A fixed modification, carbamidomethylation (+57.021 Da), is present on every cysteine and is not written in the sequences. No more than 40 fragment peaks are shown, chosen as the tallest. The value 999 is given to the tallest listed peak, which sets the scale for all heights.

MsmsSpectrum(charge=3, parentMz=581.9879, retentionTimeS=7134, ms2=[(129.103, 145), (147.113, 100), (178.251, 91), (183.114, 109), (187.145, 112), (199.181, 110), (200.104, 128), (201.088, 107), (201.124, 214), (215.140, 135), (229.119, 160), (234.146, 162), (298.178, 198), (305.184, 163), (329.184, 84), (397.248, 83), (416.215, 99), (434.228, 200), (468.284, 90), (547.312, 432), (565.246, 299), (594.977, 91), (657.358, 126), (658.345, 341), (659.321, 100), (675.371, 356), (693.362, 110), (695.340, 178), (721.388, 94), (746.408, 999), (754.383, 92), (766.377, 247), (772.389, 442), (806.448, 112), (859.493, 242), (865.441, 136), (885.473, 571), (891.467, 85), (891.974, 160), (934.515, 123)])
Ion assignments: y1 (147.113), y2 (234.146), y3 (305.184), y4 (434.228), y5 (547.312), y6 (675.371), y7 (746.408), y8 (859.493), b6 (657.358), b6^2 (329.184), b7 (772.389), b8 (885.473), y1-H2O (129.103), y4-H2O (416.215), y6-NH3 (658.345), b7-H2O (754.383), AQ internal (200.104), EA internal (201.088), DL-CO internal (201.124), DL internal (229.119)
Best match: LNKETADLLAQLEASK (0.99)
Elemental formula: C75H130N20O27
Error: +0.3 ppm
Cleavages seen: 10 of 15
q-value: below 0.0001
Species: Caenorhabditis elegans
Precursor neutral mass: 1742.942 Da
Residues the ladder does not order: L1-A6

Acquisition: The analysed material came from Caenorhabditis elegans. The study asks how two protective Pseudomonas isolates from the natural C. elegans microbiota change the host proteome. Wild-type worms were raised on peptone-free medium plates with lawns of P. lurida MYb11, P. fluorescens MYb115 or the control E. coli OP50, and were harvested as young adults, with four biological replicates per diet. Experimental condition: material: whole body; genotype: wild type; treatment: Pseudomonas lurida MYb11; time: 12 h post L4 (young adult); medium: peptone-free medium plates. Peptides were generated by digestion with trypsin. Mass spectrometer Orbitrap Fusion Lumos, fragmentation HCD.